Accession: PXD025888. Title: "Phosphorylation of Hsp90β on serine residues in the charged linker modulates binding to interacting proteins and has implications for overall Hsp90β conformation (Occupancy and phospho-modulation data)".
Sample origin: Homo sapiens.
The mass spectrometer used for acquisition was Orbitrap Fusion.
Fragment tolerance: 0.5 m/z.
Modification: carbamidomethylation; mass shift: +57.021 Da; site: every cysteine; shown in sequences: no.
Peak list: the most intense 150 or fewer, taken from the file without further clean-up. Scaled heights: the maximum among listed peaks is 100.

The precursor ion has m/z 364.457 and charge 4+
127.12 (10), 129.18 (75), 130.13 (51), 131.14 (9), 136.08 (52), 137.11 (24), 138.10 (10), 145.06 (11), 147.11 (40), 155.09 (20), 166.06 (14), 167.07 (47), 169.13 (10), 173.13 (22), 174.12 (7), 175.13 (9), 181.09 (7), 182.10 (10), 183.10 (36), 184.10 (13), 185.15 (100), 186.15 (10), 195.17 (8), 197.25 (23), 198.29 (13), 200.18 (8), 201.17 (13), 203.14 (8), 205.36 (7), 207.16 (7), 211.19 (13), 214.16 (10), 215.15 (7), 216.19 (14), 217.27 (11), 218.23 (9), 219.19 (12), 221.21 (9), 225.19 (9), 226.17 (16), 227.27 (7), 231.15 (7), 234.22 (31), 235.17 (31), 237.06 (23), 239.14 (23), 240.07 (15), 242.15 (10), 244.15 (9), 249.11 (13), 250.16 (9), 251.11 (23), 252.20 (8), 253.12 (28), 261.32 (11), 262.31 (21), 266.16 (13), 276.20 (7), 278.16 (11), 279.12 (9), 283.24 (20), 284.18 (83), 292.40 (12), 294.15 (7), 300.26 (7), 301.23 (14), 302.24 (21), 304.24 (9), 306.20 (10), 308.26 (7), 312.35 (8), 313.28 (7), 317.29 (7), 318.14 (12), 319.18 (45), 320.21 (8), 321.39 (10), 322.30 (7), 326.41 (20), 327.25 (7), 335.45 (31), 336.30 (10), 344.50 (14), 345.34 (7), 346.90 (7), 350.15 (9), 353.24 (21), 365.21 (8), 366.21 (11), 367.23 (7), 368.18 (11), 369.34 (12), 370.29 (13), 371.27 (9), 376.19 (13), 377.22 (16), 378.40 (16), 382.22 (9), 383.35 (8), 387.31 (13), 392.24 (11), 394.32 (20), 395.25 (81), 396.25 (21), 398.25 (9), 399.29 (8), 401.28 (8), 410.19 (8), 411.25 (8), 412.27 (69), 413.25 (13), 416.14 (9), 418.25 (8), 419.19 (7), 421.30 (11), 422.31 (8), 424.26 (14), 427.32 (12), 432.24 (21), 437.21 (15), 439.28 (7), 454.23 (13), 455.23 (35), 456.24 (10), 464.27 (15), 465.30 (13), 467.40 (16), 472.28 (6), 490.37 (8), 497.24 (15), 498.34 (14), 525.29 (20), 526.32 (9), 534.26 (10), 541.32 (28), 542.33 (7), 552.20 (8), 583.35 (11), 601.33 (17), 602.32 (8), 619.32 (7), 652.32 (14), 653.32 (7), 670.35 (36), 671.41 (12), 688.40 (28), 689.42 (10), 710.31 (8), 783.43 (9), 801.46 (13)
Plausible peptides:
  K(+8.01)PHTESLELQVR(+10.01) (99%)
Mods: a heavy SILAC label on K1 and a heavy SILAC label on R12 | Chemical formula: C50[13C]12H105N13[15N]6O20 | Matched intensity: 27% | Backbone bonds with an ion: 9 of 11
Ion assignments: 185.15 = y_1+; 284.18 = y_2+; 412.27 = y_3+; 525.29 = y_4+; 234.22 = b_2+; 472.28 = b_4+; 601.33 = b_5+; 688.40 = b_6+; 801.46 = b_7+; 401.28 = b_7++; 167.07 = y_1-H2O+; 395.25 = y_3-NH3+; 216.19 = b_2-H2O+; 353.24 = b_3-H2O+; 455.23 = b_4-NH3+; 583.35 = b_5-H2O+; 396.25 = y_3-NH3+ M+1; 413.25 = y_3+ M+1; 456.24 = b_4-NH3+ M+1; 526.32 = y_4+ M+1; 602.32 = b_5+ M+1; 689.42 = b_6+ M+1